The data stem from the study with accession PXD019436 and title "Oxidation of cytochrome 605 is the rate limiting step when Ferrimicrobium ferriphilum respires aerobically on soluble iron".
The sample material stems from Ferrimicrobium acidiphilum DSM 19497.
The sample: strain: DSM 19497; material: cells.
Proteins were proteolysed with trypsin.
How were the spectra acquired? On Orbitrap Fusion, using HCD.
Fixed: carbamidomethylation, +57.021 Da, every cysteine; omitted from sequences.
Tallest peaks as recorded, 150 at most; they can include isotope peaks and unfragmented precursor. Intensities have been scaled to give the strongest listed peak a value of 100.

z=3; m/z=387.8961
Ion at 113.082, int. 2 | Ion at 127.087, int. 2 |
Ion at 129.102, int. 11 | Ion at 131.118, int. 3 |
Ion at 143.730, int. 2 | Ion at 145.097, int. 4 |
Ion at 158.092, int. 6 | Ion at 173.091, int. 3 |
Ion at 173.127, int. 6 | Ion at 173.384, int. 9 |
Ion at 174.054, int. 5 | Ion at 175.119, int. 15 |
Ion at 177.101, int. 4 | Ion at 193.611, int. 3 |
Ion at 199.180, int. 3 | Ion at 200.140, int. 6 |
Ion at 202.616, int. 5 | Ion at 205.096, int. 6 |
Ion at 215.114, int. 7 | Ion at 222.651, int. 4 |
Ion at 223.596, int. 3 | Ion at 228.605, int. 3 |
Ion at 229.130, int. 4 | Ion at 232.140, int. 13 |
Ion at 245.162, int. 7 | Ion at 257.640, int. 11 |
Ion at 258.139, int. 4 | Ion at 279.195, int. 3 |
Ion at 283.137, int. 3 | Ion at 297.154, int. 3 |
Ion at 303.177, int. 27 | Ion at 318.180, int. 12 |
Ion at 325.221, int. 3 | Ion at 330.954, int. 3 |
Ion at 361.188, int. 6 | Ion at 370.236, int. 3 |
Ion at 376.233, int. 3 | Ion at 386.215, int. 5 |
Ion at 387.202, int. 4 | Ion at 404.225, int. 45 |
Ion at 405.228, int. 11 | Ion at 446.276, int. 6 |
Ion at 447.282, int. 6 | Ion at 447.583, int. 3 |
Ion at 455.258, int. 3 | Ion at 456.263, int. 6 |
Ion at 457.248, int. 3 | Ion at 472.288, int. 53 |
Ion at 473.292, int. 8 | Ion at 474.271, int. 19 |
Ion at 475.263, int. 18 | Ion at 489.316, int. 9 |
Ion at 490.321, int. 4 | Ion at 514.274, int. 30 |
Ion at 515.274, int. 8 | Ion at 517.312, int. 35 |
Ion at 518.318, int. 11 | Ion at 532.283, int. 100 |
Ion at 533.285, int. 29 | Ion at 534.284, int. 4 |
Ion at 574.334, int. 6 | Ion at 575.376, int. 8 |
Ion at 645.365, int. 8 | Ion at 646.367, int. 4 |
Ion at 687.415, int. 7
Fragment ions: 175.119 y1 +R; 232.140 y2 +G; 303.177 y3 +A; 475.263 y5 +AT; 532.283 y6 +G; 645.365 y7 +I; 200.140 b2 +AK; 404.225 b4 +GF; 202.616 b4²⁺; 517.312 b5 +L; 687.415 b7 +IG; 158.092 y1-NH3; 215.114 y2-NH3; 457.248 y5-H2O; 229.130 y5-H2O²⁺; 514.274 y6-H2O; 257.640 y6-H2O²⁺; 386.215 b4-H2O; 193.611 b4-H2O²⁺; 376.233 a4; 489.316 a5; 145.097 int AT-CO; 173.091 int AT; 177.101 int GF-CO; 205.096 int GF; 318.180 int GFL; 446.276 int KGFL; 258.139 y6-H2O²⁺ 13C; 405.228 b4 13C; 490.321 a5 13C; 515.274 y6-H2O 13C; 518.318 b5 13C; 533.285 y6 13C; 534.284 y6 13C2; 646.367 y7 13C
Proposed peptide: AKGFLIGATAGR (confidence 99%)
PTMs: none
Theoretical neutral mass: 1160.6666 Da
Error: -0.1 ppm
Matched intensity: 70%
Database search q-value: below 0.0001
Protein: Pyruvate dehydrogenase E1 component (aceE, A0A0D8FY29)
Residues: 677-688
Protein's organism: Ferrimicrobium acidiphilum
Precursor neutral mass: 1160.666 Da
Residues the ladder does not order: A1-K2, G3-F4, A8-T9